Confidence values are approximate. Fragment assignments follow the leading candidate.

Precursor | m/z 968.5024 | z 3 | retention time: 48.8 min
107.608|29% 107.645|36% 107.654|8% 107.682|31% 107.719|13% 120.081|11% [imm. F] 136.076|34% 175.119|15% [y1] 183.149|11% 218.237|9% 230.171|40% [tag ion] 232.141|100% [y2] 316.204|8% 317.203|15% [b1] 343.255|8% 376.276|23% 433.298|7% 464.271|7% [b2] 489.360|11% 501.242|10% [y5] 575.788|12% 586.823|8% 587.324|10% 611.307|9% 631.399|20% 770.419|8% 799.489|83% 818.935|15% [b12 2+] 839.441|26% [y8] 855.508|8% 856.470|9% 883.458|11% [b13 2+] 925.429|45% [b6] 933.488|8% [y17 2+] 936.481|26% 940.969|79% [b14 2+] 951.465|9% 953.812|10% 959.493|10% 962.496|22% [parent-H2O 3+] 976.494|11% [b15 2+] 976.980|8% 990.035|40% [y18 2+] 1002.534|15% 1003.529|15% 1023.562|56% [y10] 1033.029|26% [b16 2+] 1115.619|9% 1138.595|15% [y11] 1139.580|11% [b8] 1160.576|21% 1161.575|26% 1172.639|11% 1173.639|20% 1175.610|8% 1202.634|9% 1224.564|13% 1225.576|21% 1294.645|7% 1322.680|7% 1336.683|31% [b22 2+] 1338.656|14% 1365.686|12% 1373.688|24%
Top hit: (+229.16)-SFSMQDLTLIRDEDALPLQGPDGR [99%]
Modifications: a TMT 6/10/11-plex tag on the N-terminus
Calculated monoisotopic mass: 2902.4698 Da
Precursor error: +5.4 ppm
Cleavages seen: 13 of 23
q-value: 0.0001

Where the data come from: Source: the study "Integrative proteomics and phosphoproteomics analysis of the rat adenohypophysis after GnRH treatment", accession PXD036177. Taxonomy: Rattus norvegicus. Sample conditions: material: adenohypophysis; multiplexed conditions: negative control and GnRH (gonadorelin) treated. The enzyme used for digestion was trypsin. The instrument in this experiment was Q Exactive HF; ions were fragmented by HCD.